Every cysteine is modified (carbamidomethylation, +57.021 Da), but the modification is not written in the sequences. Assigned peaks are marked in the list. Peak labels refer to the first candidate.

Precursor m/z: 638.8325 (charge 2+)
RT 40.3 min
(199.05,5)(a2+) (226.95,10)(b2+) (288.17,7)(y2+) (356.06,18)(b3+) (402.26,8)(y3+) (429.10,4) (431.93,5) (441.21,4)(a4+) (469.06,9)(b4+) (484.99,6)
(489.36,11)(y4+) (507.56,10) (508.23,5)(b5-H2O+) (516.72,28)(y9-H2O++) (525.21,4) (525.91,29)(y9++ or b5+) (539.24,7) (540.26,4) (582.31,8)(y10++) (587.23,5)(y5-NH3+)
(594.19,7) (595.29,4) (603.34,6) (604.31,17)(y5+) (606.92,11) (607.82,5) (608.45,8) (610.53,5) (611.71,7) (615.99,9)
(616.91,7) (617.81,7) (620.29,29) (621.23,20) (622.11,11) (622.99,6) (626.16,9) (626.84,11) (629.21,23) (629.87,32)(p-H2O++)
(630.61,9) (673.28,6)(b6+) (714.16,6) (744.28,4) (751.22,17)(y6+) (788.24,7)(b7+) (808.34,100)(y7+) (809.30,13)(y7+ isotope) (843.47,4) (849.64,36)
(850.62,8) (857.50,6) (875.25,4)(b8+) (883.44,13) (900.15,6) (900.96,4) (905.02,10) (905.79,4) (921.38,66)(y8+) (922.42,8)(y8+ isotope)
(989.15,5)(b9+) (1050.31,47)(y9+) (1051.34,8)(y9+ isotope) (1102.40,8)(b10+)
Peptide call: LLELGM[Oxidation]DSNLR
Conf.: almost certain, 99%
Modifications: oxidation on M6; Chemical formula: C53H93N15O19S; Mass error: +0.9 ppm; Matched intensity: 59%; From protein: Ankyrin repeat domain-containing protein 55 (ANKRD55, Q3KP44); Protein positions: 284-294; Organism: Homo sapiens; Neutral mass: 1275.650 Da; Residues the ladder does not order: none

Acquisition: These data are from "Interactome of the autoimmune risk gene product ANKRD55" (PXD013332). In terms of species, the sample is from Homo sapiens. Sample conditions: strain: HEK293; material: cells; genotype: overexpression of FLAG-ANKRD55 isoform 001; extract: total protein extract, FLAG immunoprecipitate; method: nanoLC-MS/MS, LTQ Orbitrap XL, DDA CID. The protease used was trypsin. Fragmentation | CID. Expect fragment mass errors of up to 0.5 m/z.